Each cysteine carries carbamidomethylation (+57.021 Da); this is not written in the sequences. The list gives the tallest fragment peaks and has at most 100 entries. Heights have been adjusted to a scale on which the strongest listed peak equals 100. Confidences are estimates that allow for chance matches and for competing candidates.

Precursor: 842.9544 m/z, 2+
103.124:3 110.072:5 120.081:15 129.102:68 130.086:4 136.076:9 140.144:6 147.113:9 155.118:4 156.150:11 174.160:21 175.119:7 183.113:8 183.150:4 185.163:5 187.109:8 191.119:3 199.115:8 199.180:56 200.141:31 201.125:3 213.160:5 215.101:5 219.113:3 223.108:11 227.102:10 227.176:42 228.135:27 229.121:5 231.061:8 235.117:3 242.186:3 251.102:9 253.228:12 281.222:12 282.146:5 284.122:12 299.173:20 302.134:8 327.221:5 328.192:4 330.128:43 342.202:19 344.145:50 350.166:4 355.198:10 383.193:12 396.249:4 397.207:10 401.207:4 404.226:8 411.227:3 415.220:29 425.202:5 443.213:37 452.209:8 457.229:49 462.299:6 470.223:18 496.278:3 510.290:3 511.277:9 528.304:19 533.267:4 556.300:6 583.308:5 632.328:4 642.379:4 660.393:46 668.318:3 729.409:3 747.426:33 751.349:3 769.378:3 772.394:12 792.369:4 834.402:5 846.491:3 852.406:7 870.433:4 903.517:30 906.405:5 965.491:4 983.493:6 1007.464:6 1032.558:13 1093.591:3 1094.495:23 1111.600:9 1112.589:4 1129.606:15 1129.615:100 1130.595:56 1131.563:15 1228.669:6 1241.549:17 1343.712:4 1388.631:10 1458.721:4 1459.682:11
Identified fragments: 147.113 = y_1, 462.299 = y_4, 660.393 = y_6, 747.426 = y_7, 846.491 = y_8, 903.517 = y_9, 1032.558 = y_10, 1129.606 = y_11, 1228.669 = y_12, 1343.712 = y_13, 1458.721 = y_14, 227.176 = b_2, 342.202 = b_3, 457.229 = b_4, 556.300 = b_5, 129.102 = y_1-H2O, 130.086 = y_1-NH3, 242.186 = y_2-H2O, 642.379 = y_6-H2O, 729.409 = y_7-H2O, 1111.600 = y_11-H2O, 1112.589 = y_11-NH3, 199.180 = a_2, 528.304 = a_5, 284.122 = internal PEG, 330.128 = internal DDV, 344.145 = internal LDD, 383.193 = internal VPEG, 443.213 = internal LDDV, 470.223 = internal PEGVS
Peptide matches: {"ILDDVPEGVSPTTTLK": 0.99}
PTMs: none
Theoretical neutral mass: 1683.8931 Da
Precursor error: +0.7 ppm
Explained intensity: 47%
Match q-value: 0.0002
Species: Rattus norvegicus
Precursor neutral mass: 1683.894 Da
Order not fixed by the main ion series: P11-T12, T13-L15

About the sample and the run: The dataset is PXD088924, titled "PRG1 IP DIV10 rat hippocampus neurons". Source species: Rattus norvegicus. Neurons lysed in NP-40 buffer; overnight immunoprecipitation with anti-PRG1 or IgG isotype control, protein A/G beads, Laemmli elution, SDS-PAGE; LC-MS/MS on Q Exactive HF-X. Conditions of this sample: material: primary hippocampal neurons, immunoprecipitate; time: 10 days in vitro. The proteins underwent trypsin digestion. The instrument used was Q Exactive HF-X. The software merged each recognised isotope cluster into one peak at charge 1.